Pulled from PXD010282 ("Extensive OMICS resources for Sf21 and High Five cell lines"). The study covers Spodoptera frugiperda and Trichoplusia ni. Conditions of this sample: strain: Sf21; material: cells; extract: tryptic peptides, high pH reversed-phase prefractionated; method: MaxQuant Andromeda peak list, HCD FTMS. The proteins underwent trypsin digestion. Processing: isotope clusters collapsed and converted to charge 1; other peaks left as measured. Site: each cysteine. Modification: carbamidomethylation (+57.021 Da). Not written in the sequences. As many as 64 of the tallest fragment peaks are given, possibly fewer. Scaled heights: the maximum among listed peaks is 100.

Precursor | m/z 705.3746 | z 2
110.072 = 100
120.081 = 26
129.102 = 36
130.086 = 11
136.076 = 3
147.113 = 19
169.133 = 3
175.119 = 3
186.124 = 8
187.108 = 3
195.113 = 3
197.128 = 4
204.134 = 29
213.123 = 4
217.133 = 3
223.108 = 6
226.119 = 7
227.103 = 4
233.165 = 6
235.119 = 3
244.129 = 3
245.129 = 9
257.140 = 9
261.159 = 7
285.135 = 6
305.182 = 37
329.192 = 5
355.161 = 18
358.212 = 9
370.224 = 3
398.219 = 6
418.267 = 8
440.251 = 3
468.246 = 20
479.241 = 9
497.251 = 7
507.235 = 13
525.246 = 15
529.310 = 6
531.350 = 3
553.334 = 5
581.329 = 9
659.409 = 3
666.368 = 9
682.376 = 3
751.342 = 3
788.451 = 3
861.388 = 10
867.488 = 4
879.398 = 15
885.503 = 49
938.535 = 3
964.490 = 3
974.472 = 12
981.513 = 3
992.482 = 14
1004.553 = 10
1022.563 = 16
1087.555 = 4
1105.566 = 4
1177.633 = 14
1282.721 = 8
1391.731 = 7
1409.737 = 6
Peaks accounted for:
- Imm-H, 110.072
- y1-H2O, 129.102
- y1-NH3, 130.086
- Imm-Y, 136.076
- y1, 147.113
- y2-H2O, 186.124
- y2-NH3, 187.108
- a2, 197.128
- y2, 204.134
- int(PE), 227.103
- int(HP), 235.119
- y3, 305.182
- int(PEQ), 355.161
- y4, 418.267
- int(PEQL), 468.246
- a4, 497.251
- b4-H2O, 507.235
- b4, 525.246
- y5, 531.350
- int(PEQLI), 581.329
- y6, 659.409
- int(PEQLIT), 682.376
- b6, 751.342
- y7, 788.451
- b7-H2O, 861.388
- y8-H2O, 867.488
- b7, 879.398
- y8, 885.503
- a8, 964.490
- b8-H2O, 974.472
- b8, 992.482
- y9-H2O, 1004.553
- y9, 1022.563
- b9-H2O, 1087.555
- b9, 1105.566
- prec, 1409.737
Best candidate: [Gln->pyro-Glu]-QLYHPEQLITGK (almost certain)
Molecular formula: C65H100N16O19
Monoisotopic mass: 1408.7351 Da
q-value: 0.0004
Residues whose order the peaks leave open: Q1-Y3